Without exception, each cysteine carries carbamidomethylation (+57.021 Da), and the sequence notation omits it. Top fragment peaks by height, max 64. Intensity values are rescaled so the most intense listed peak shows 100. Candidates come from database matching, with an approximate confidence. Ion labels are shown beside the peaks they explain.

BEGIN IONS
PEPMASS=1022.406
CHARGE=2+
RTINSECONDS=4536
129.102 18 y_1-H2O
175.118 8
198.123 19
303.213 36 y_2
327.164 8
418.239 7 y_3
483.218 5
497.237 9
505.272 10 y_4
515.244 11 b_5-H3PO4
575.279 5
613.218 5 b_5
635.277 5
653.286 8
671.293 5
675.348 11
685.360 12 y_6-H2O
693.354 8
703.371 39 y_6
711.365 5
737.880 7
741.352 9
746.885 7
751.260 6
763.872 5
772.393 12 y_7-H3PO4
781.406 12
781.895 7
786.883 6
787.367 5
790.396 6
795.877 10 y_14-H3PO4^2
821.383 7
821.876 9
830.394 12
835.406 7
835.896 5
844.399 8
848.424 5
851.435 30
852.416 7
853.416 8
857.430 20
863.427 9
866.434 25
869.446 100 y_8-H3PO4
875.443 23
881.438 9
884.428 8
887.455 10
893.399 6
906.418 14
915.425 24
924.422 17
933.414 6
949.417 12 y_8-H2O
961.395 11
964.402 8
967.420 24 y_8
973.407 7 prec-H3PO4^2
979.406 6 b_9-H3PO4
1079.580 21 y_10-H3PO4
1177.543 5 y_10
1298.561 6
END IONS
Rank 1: TSS[Phospho]KESS[Phospho]PIPS[Phospho]PTSDRK
P(correct): 25%
Other candidates: T[Phospho]SSKESS[Phospho]PIPS[Phospho]PTSDRK [20%]; TS[Phospho]SKESS[Phospho]PIPS[Phospho]PTSDRK [15%]; TSS[Phospho]KES[Phospho]SPIPS[Phospho]PTSDRK [15%]; something unlisted [25%]
The doubt is over which residue is modified.
Observed mass: 2042.797 Da

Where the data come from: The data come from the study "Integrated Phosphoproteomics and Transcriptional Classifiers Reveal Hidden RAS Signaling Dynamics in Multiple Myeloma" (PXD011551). This one is from Homo sapiens. The sample: health: multiple myeloma; strain: AMO-1; extract: phosphopeptide enrichment (Fe3+-IMAC). Proteins were cut into peptides with trypsin. The peptide ions were fragmented by HCD; the mass spectrometer was Q Exactive Plus.